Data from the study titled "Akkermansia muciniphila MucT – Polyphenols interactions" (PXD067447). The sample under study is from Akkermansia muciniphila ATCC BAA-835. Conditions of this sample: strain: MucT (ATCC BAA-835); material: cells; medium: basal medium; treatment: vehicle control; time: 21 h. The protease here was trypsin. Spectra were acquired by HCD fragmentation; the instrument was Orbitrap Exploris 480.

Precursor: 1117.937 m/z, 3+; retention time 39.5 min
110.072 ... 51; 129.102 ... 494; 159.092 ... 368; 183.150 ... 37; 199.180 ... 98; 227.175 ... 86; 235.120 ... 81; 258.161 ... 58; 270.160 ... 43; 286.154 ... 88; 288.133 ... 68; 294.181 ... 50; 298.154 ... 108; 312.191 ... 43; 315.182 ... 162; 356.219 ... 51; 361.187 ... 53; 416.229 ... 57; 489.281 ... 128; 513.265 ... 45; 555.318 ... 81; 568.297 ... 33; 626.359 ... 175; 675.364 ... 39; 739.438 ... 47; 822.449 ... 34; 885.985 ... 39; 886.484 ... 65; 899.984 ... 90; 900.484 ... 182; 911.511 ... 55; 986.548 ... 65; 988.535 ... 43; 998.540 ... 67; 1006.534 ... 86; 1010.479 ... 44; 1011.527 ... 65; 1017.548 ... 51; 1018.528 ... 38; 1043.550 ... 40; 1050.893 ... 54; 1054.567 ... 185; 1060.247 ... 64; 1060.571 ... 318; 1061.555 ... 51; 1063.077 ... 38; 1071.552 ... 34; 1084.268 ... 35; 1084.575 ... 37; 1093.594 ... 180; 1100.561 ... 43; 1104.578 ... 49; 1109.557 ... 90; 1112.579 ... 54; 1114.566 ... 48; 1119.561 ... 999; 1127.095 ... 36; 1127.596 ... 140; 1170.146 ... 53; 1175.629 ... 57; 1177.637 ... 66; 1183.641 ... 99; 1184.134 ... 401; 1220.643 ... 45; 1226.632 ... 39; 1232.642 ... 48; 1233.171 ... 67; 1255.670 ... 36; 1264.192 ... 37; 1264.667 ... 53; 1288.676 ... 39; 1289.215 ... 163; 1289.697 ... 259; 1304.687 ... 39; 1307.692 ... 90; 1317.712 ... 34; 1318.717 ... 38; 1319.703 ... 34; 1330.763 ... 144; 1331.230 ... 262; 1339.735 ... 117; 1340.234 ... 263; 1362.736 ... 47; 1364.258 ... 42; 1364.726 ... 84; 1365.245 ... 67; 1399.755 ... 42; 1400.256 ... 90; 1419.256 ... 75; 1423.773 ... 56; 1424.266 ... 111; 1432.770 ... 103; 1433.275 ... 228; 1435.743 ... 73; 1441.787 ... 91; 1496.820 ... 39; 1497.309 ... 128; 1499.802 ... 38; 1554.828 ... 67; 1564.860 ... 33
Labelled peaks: 361.187 (y3+), 489.281 (y4+), 675.364 (y5+), 986.548 (y8+), 227.175 (b2+), 356.219 (b3+), 555.318 (b5+), 626.359 (b6+), 739.438 (b7+), 899.984 (b16++), 1127.095 (b20++), 1183.641 (b21++), 1288.676 (b23++), 1554.828 (y27-NH3++), 1307.692 (b12-NH3+), 822.449 (b15-H2O++), 1423.773 (b25-NH3++), 199.180 (a2+), 110.072 (immonium H), 159.092 (immonium W), 900.484 (b16++ M+1), 1424.266 (b25-NH3++ M+1)
Ranking: {"LLEQAALSC(pam)PVKHSLHPDIEIPITWKWVG": "doubtful, 35%", "other": "leaning, 65%"}